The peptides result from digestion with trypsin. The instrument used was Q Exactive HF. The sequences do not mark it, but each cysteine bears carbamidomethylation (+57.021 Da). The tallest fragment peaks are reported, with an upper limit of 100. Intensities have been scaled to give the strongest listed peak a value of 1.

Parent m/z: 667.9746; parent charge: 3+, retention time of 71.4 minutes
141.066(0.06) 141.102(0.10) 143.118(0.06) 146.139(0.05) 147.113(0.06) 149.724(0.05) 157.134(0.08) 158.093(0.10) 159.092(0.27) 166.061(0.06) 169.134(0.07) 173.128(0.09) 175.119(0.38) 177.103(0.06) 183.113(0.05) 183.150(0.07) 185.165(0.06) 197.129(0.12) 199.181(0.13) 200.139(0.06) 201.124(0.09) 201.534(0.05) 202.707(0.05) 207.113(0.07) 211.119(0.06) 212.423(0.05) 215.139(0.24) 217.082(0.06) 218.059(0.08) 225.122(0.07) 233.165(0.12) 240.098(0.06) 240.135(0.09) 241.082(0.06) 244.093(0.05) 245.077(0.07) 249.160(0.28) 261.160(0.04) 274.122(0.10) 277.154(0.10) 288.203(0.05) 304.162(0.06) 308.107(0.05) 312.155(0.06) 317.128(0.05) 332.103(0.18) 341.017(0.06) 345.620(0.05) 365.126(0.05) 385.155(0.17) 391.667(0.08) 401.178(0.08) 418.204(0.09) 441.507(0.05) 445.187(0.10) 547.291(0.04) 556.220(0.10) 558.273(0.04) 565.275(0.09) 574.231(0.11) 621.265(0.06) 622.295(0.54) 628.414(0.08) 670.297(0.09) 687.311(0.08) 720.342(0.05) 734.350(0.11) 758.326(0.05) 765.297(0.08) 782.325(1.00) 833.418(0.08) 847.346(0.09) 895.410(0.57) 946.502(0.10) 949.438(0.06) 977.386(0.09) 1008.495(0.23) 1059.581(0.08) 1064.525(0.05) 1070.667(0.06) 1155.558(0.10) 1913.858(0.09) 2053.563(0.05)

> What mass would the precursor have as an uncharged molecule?
Neutral mass = 3 × (m/z − 1.00728) = 2000.902 Da.

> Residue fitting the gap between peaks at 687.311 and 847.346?
Measured gap 160.035 versus residue mass 160.031: a match to cysteine (C) with carbamidomethylation.

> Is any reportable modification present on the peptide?
No modifications to list.

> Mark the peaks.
{"175.119": "y1 +R", "304.162": "y2 +E", "418.204": "y3 +N", "565.275": "y4 +F", "622.295": "y5 +G", "782.325": "y6 +C", "391.667": "y6^2", "895.410": "y7 +L", "1008.495": "y8 +L", "1155.558": "y9 +F", "574.231": "b5", "687.311": "b6 +L", "847.346": "b7 +C", "158.093": "y1-17", "401.178": "y3-17", "765.297": "y6-17", "225.122": "b2-18", "385.155": "b3-18", "556.220": "b5-18", "977.386": "b8-17", "215.139": "a2", "218.059": "internal CG", "233.165": "internal FL-28", "244.093": "internal NE", "261.160": "internal FL", "274.122": "internal LC", "308.107": "internal CF", "332.103": "internal CGN", "365.126": "internal CGF", "445.187": "internal LCGN"}

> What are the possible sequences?
ELCGNLCFLLCGFNER [very high]

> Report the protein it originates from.
Lysosomal acid lipase/cholesteryl ester hydrolase (LIPA, P38571), residues 255 to 270.

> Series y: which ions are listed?
y1, y2, y3, y4, y5, y6, y7, y8 and y9.

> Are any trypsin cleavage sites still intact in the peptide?
No, none.

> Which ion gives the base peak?
That's y6 at m/z 782.325, in other words the last 6 residues (CGFNER), charge 1+.